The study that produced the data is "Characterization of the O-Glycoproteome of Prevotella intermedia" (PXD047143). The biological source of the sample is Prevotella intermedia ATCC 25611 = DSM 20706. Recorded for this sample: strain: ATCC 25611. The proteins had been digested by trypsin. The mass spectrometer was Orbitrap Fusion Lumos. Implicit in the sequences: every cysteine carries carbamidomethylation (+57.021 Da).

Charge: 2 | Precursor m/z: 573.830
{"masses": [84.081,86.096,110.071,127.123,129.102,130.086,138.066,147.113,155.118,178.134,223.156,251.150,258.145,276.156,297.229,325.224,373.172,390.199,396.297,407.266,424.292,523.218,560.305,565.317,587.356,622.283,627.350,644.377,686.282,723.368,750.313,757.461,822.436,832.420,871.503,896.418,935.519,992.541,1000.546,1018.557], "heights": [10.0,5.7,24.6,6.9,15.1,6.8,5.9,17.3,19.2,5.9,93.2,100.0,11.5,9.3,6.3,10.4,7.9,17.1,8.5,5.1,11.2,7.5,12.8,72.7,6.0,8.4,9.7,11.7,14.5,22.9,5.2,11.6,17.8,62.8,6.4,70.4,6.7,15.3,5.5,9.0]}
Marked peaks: 147.113 is y1 +K, 276.156 is y2 +E, 390.199 is y3 +N, 560.305 is y5 +GI, 723.368 is y6 +Y, 822.436 is y7 +V, 935.519 is y8 +I, 992.541 is y9 +G, 155.118 is b1 +[Delta:H(2)C(2)]-K, 325.224 is b3 +GI, 424.292 is b4 +V, 587.356 is b5 +Y, 644.377 is b6 +G, 757.461 is b7 +I, 871.503 is b8 +N, 1000.546 is b9 +E, 129.102 is y1-H2O, 130.086 is y1-NH3, 258.145 is y2-H2O, 373.172 is y3-NH3, 407.266 is b4-NH3, 627.350 is b6-NH3, 127.123 is a1, 297.229 is a3, 396.297 is a4, 565.317 is precursor-NH3(2+), 84.081 is immonium K-NH3, 86.096 is immonium L/I
Match: [Delta:H(2)C(2)]-KGIVYGINEK
Estimated confidence: good, 90%
Mods: an acetaldehyde adduct on the N-terminus; Theoretical neutral mass: 1145.6445 Da; Explained intensity: 47%; Bonds covered: 9 of 9; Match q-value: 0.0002